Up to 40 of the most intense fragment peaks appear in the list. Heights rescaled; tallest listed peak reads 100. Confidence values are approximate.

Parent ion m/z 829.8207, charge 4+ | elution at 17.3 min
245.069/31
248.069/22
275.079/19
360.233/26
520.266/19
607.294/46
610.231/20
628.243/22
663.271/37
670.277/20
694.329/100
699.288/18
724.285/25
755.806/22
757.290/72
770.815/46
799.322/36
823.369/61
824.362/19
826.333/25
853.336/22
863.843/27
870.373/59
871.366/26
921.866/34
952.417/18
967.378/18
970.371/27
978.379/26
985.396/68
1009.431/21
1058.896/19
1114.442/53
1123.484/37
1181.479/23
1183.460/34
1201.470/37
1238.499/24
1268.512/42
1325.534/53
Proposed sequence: unknown
Observed mass: 3315.254 Da

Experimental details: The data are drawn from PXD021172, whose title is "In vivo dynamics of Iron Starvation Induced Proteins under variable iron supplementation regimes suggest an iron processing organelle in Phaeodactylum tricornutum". Origin (species): Phaeodactylum tricornutum. Sample details: material: cells. Proteins were cut into peptides with trypsin. Measured on Q Exactive Plus.